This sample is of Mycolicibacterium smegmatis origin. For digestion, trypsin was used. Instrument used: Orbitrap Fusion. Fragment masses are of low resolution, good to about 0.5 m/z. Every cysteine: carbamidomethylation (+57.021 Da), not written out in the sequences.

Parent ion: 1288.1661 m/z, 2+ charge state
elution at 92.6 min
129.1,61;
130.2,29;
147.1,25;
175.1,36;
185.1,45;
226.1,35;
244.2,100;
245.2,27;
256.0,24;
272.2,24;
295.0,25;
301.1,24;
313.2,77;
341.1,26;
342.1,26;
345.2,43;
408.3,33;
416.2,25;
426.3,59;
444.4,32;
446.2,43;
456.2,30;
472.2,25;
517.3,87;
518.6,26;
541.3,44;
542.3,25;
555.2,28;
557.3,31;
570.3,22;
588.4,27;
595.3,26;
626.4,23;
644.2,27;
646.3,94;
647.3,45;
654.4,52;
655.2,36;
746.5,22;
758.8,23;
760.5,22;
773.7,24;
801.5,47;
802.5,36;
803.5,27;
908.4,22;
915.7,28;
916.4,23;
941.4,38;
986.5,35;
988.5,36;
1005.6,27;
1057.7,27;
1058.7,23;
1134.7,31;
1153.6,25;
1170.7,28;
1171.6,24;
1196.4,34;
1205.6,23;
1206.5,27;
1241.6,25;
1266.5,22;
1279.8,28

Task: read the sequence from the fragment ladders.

The neutral mass of the precursor (m/z 1288.1661, 2+) is 2574.318 Da.

y series read C-terminus first; origin at water plus a proton (19.018):
y1 147.1: +128.1 = K/Q
y2 244.2: +97.1 = P
y3 345.2: +101.0 = T
y4 446.2: +101.0 = T
y5 517.3: +71.1 = A
y6 588.4: +71.1 = A
y8 760.5: +172.1 = a gap consistent with A + T, or D + G
y ion 1005.6: +245.1 = a gap consistent with M + N
y ion 1134.7: +129.1 = E
y ion 1205.6: +70.9 = A
From the last y ion to the intact peptide (MH+): 1369.7 = a gap (residues unknown)

Take a proton (1.007) as the start and read the b series from the N-terminus:
b2 185.1: +184.1 = a gap consistent with A + L/I, or P + S
b3 313.2: +128.1 = K/Q
b4 426.3: +113.1 = L/I
b5 541.3: +115.0 = D
b6 654.4: +113.1 = L/I
b7 801.5: +147.1 = F
b9 986.5: +185.0 = a gap consistent with A + N, or G + K/Q
b10 1057.7: +71.2 = A
b11 1170.7: +113.0 = L/I
b12 1241.6: +70.9 = A

Joining the ladders at b 1241.6 and y 1205.6: 129.1 = E

Putting the steps together: [184.1 Da](K/Q)LDLF[185.0 Da]ALAEAE[245.1 Da][172.1 Da]AATTP(K/Q). This is not a full sequence. Any L could be I.

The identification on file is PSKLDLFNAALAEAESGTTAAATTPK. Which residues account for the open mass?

184.1 Da is PS, whose residues add up to 184.085.
185.0 Da is NA, whose residues add up to 185.080.
245.1 Da is SGT, whose residues add up to 245.101.
172.1 Da is TA, whose residues add up to 172.085.
Whole peptide: calculated 2574.318 Da, measured 2574.318.

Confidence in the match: 99%
Matched peaks: 147.1 [y1], 244.2 [y2], 345.2 [y3], 446.2 [y4], 517.3 [y5], 588.4 [y6], 760.5 [y8], 1005.6 [y11], 1134.7 [y12], 1205.6 [y13], 1196.4 [y24++], 185.1 [b2], 313.2 [b3], 426.3 [b4], 541.3 [b5], 654.4 [b6], 801.5 [b7], 986.5 [b9], 1057.7 [b10], 1170.7 [b11], 1241.6 [b12], 129.1 [y1-H2O], 226.1 [y2-H2O], 570.3 [y6-H2O], 988.5 [y11-NH3], 408.3 [b4-H2O], 1153.6 [b11-NH3], 626.4 [a6], 1058.7 [b10 iso1], 1171.6 [b11 iso1]